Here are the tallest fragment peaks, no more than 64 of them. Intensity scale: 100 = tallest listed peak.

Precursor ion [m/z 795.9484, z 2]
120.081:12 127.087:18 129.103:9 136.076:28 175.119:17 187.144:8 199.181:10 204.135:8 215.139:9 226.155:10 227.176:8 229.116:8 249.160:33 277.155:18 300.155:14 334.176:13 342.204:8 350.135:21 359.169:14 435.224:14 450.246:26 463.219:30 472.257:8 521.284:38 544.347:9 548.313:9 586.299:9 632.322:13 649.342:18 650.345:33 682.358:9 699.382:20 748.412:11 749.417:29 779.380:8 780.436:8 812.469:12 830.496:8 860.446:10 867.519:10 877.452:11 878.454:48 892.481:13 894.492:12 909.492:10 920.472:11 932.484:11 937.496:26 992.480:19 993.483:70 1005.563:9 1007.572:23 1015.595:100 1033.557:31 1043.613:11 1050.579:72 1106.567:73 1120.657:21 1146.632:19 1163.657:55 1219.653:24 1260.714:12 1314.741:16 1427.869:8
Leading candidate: LYGEIPNFINLIGK
Confidence in the match: 90%
Lower-ranked matches: none
Theoretical neutral mass: 1589.8817 Da
Mass error: +0.3 ppm
Share of listed intensity explained: 29%
Bonds covered: 6 of 13
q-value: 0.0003
Order taken from the database: L1-Y2, P6-I9, N10-I12, G13-K14
Peak labels: 1015.595: y9, 249.160: a2, 463.219: b4, 136.076: Imm-Y, 350.135: int YGE, 699.382: int PNFINL, 277.155: b2, 1314.741: y12, 435.224: a4, 359.169: int PNF, 300.155: int GEI, 334.176: b3, 120.081: Imm-F, 544.347: y5, 129.103: y1-18, 586.299: int PNFIN, 204.135: y2, 472.257: int IPNF

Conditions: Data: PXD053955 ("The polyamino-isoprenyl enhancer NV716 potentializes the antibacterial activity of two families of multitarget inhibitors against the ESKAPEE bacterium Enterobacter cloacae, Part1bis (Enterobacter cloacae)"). organism=Enterobacter cloacae. Recorded for this sample: strain: ATCC 23355; material: cell lysate; extract: streptavidin enrichment of click-labelled proteins. The sample was digested using trypsin. Which instrument? Q Exactive Plus. Note that fragments of known charge are reported as if singly charged.